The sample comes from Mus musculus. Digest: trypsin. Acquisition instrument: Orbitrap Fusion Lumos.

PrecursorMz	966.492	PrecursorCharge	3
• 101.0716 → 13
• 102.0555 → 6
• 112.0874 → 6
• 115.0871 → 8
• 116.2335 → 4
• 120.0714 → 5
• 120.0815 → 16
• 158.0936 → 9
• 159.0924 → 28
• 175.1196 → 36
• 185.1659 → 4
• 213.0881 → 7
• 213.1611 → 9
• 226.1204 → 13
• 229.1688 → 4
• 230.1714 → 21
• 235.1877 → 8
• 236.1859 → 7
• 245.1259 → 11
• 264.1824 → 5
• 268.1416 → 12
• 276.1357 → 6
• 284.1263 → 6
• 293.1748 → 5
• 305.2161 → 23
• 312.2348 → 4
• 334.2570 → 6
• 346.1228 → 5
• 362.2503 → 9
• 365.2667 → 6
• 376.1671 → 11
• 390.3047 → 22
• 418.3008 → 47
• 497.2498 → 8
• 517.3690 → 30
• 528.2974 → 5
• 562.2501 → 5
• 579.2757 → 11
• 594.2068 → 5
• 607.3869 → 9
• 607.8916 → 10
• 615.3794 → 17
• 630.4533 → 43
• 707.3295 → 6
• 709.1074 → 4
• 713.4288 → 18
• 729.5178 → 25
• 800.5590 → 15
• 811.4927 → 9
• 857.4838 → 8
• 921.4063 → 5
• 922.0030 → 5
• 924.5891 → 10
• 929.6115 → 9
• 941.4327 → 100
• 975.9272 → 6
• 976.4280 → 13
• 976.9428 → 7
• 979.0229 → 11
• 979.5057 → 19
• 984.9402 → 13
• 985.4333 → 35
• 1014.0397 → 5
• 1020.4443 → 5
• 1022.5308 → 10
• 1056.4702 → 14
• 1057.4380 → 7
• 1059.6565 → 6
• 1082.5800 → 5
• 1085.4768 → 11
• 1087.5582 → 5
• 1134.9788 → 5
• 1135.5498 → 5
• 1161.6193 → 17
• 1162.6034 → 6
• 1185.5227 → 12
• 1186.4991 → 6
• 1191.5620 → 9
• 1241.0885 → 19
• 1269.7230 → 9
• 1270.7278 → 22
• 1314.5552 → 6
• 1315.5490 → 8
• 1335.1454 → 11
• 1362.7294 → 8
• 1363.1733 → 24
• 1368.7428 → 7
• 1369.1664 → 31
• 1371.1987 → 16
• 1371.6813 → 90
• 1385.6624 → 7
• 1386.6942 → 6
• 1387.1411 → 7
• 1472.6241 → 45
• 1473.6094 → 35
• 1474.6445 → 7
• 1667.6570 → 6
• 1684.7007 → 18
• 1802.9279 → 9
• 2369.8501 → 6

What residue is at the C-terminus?
R = arginine.

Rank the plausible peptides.
[+304.2071]-IVLVAEQRPDASEEDSFQWMSR (0.99)

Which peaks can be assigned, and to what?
{"imm Q": 101.0716, "imm E": 102.0555, "imm R-NH3": 112.0874, "imm F": 120.0815, "y1-NH3": 158.0936, "imm W": 159.0924, "y1": 175.1196, "internal VL-CO": 185.1659, "internal PD": 213.0881, "internal VL": 213.1611, "y2-NH3": 245.1259, "internal FQ": 276.1357, "internal PDA": 284.1263, "cleaved tag": 305.2161, "y3-NH3": 376.1671, "a1": 390.3047, "b1": 418.3008, "internal QRPD": 497.2498, "b2": 517.3690, "y4-NH3": 562.2501, "y4": 579.2757, "b8(2+)": 607.3869, "b8(2+) 13C": 607.8916, "b3": 630.4533, "y5": 707.3295, "b10(2+)": 713.4288, "b4": 729.5178, "b5": 800.5590, "b6": 929.6115, "y7": 941.4327, "y16-H2O(2+)": 975.9272, "y16-NH3(2+)": 976.4280, "b15(2+)": 979.0229, "y16(2+)": 984.9402, "b16-NH3(2+)": 1014.0397, "b16(2+)": 1022.5308, "y8": 1056.4702, "b17-NH3(2+)": 1087.5582, "y9": 1185.5227, "y10": 1314.5552, "y10 13C": 1315.5490, "y12": 1472.6241, "y14-NH3": 1667.6570, "y14": 1684.7007}

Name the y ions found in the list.
y1, y4, y5, y7, y8, y9, y10, y12, y14 and y16.

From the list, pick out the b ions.
b1, b2, b3, b4, b5, b6, b8, b10, b15 and b16.

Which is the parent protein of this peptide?
Disco-interacting protein 2 homolog A (Dip2a, Q8BWT5), residues 807 to 828.

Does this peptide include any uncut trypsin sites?
None.